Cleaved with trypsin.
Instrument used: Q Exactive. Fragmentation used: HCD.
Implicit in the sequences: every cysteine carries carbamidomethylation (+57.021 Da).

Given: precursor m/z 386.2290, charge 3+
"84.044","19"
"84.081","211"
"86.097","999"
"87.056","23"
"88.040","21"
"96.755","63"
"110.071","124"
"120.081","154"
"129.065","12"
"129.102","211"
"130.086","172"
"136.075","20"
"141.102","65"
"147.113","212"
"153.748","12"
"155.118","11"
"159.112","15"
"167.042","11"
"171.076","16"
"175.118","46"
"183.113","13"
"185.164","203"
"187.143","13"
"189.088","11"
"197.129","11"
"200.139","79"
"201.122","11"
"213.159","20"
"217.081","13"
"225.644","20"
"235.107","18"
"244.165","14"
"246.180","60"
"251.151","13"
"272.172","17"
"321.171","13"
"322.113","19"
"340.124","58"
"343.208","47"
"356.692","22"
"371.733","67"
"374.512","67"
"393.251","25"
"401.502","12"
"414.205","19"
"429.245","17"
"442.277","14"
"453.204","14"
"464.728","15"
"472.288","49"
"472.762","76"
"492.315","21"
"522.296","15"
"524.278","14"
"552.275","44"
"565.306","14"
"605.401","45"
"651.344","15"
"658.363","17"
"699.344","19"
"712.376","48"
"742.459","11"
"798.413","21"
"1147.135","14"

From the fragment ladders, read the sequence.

Precursor m/z 386.2290 at 3+ works out to 1155.665 Da neutral mass.

y ladder from the C-terminus, baseline water + proton = 19.018:
y1 147.113: +128.095 = K
y2 246.180: +99.067 = V
y3 393.251: +147.071 = F
y4 492.315: +99.064 = V
y5 605.401: +113.086 = L/I
y6 742.459: +137.058 = H
Gap from the last y ion to MH+: 414.21 = a stretch that the mass alone does not identify

From a start of one proton (1.007), the b ions read from the N-terminal end:
b2 213.159: +212.152 = possibly L/I + V
b 552.275: +339.116 = a stretch that the mass alone does not identify

Given the precursor mass, the b ion at 213.159 and the y ion at 742.459 break bonds that are 202.06 apart: possibly A + M, or D + S

The steps fix (212.152 Da)(202.06 Da)HLVFVK, where a mass stands for residues that they leave open. Read L as L or I.

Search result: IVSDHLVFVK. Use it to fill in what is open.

IV weighs 212.152, for the gap of 212.152.
SD weighs 202.059, for the gap of 202.06.
The peptide's calculated mass is 1155.665 Da.

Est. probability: 99%
Annotated peaks: imm L/I (86.097) | y1 (147.113) | imm K-NH3 (84.081) | y1-H2O (129.102) | a2 (185.164) | y1-NH3 (130.086) | imm F (120.081) | imm H (110.071) | y8++ (472.762) | y6++ (371.733) | y2 (246.180) | internal SDH (340.124) | y5 (605.401) | b5 (552.275) | y3 (393.251) | imm D (88.040) | y4 (492.315) | b2 (213.159) | internal SDH-H2O (322.113) | y7++ (429.245) | y9++ (522.296) | a5 (524.278) | internal HL (251.151) | y6 (742.459) | y3++ (197.129)